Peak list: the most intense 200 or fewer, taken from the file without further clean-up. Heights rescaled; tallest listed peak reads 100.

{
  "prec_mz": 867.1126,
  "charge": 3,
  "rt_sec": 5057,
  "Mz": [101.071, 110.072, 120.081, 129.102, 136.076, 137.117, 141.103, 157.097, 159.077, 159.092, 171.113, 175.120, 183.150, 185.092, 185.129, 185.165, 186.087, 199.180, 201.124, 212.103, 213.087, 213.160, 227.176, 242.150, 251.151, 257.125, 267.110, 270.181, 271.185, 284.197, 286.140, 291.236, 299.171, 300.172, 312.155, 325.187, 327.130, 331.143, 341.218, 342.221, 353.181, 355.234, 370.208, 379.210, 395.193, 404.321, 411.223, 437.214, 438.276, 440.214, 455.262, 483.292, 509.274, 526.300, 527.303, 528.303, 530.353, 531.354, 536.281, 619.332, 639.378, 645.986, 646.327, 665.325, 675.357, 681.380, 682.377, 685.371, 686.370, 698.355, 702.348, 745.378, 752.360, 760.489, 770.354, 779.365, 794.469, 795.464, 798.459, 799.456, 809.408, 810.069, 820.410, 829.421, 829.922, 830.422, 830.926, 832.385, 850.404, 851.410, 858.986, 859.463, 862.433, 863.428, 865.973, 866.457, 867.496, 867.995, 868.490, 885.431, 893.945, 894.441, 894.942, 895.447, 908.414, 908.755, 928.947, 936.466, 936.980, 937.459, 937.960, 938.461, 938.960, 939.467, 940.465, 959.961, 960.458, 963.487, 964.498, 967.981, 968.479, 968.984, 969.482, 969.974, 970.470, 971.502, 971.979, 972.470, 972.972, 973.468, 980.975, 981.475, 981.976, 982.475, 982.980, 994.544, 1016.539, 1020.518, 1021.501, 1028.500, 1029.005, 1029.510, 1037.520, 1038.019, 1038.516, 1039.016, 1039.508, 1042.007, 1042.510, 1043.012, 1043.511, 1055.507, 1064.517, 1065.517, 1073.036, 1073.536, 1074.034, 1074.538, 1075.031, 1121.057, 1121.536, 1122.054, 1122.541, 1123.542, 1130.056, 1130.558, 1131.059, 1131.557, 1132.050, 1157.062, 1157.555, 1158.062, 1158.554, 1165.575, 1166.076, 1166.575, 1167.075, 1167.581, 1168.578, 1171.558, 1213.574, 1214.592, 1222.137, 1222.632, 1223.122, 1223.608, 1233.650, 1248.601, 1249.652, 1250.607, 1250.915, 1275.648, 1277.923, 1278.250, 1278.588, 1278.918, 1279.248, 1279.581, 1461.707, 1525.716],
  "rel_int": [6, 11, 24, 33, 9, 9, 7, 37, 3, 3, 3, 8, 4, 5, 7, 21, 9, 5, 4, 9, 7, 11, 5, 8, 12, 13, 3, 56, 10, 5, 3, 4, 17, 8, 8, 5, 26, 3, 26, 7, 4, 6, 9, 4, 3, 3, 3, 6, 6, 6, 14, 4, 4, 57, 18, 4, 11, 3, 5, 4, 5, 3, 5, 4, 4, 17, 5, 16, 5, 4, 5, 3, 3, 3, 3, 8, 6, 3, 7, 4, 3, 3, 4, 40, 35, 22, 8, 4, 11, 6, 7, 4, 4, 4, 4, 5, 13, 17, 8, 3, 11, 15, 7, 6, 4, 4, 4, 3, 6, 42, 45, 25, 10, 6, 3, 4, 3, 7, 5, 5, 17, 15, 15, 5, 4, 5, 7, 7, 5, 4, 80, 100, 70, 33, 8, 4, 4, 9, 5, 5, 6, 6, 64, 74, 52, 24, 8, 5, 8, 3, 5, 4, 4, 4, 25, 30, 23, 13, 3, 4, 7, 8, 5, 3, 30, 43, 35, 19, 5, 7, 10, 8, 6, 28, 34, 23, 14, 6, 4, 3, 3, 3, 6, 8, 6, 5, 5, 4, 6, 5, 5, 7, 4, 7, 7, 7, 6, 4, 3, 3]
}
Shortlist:
  (carb)-IIANALSSEPAC(cam)LAEIEEDKARR - 99%
Chemical formula: C108H183N33O39S; Calculated monoisotopic mass: 2598.3072 Da; Bonds covered: 12 of 22; Protein's organism: Homo sapiens; Neutral mass: 2598.316 Da
Peak labels: 129.102: a1, 157.097: b1, 175.120: y1, 185.129: int(IA), 186.087: int(AN), 201.124: int(LS), 257.125: int(ANA), 270.181: b2, 271.185: b2 isotope, 299.171: int(IAN), 341.218: b3, 342.221: b3 isotope, 370.208: int(IANA), 455.262: b4, 509.274: b5-NH3, 526.300: b5, 527.303: b5 isotope, 528.303: b5 2nd isotope, 530.353: y4, 531.354: y4 isotope, 639.378: b6, 745.378: y12 2+, 820.410: y14-H2O 2+, 829.421: y14 2+, 829.922: y14 2+ isotope, 830.422: y14 2+ 2nd isotope, 830.926: y14 2+ 3rd isotope, 885.431: y15-NH3 2+, 893.945: y15 2+, 894.441: y15 2+ isotope, 894.942: y15 2+ 2nd isotope, 895.447: y15 2+ 3rd isotope, 928.947: y16-NH3 2+, 937.459: y16 2+, 937.960: y16 2+ isotope, 938.461: y16 2+ 2nd isotope, 938.960: y16 2+ 3rd isotope, 980.975: y17 2+, 981.475: y17 2+ isotope, 981.976: y17 2+ 2nd isotope, 982.475: y17 2+ 3rd isotope, 1037.520: y18 2+, 1038.019: y18 2+ isotope, 1038.516: y18 2+ 2nd isotope, 1039.016: y18 2+ 3rd isotope, 1064.517: y19-NH3 2+, 1073.036: y19 2+, 1073.536: y19 2+ isotope, 1074.034: y19 2+ 2nd isotope, 1074.538: y19 2+ 3rd isotope, 1121.057: y20-H2O 2+, 1121.536: y20-NH3 2+, 1130.056: y20 2+, 1130.558: y20 2+ isotope, 1131.059: y20 2+ 2nd isotope, 1131.557: y20 2+ 3rd isotope, 1157.062: y21-NH3 2+, 1157.555: y21-NH3 2+ isotope, 1158.062: y21-NH3 2+ 2nd isotope, 1158.554: y21-NH3 2+ 3rd isotope, 1165.575: y21 2+, 1166.076: y21 2+ isotope, 1166.575: y21 2+ 2nd isotope, 1167.075: y21 2+ 3rd isotope

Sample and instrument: The sample material stems from Homo sapiens. Sample conditions: extract: whole proteome; method: triplex SILAC (light/medium/heavy), basic reversed-phase fractionation, Q Exactive; silac mix: light DMSO, medium lenalidomide 1 uM, heavy lenalidomide 10 uM; fraction: 06. Cleavage enzyme: trypsin. Fragmentation was carried out by HCD.